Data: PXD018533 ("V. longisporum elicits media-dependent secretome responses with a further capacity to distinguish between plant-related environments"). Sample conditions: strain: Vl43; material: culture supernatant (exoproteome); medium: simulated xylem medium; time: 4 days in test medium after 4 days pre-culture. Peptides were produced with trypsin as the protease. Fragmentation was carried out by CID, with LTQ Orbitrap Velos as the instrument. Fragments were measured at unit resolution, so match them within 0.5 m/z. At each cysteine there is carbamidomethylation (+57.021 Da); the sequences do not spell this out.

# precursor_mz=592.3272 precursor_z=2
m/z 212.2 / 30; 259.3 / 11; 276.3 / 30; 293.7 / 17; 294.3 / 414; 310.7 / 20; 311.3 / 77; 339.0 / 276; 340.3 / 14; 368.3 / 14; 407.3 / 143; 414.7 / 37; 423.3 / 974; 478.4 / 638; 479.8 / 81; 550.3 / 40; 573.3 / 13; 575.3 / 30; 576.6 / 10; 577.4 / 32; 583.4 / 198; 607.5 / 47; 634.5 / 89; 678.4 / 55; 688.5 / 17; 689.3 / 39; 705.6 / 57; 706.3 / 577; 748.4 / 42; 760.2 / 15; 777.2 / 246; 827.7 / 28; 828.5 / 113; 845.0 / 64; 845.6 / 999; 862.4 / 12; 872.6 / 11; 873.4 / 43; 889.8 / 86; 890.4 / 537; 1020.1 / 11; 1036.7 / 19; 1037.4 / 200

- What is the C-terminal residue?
  Lysine [K].

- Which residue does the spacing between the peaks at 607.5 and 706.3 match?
  Here the gap is 98.8, a match for valine (V) with its residue mass of 99.1.

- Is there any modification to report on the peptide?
  Yes, this peptide has cyclisation to pyroglutamate on the N-terminus.

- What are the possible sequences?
  [Gln->pyro-Glu]-QNLPNGVAIFK
Assignment confidence: 0.99

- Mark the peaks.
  [(294.3, "y2+"), (407.3, "y3+"), (478.4, "y4+"), (577.4, "y5+"), (634.5, "y6+"), (748.4, "y7+"), (845.6, "y8+"), (423.3, "y8++"), (479.8, "y9++"), (339.0, "b3+"), (550.3, "b5+"), (607.5, "b6+"), (706.3, "b7+"), (777.2, "b8+"), (890.4, "b9+"), (1037.4, "b10+"), (276.3, "y2-H2O+"), (828.5, "y8-NH3+"), (689.3, "b7-NH3+"), (873.4, "b9-NH3+"), (311.3, "a3+"), (678.4, "a7+"), (583.4, "precursor-H2O++")]

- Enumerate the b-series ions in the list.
  b3, b5, b6, b7, b8, b9 and b10.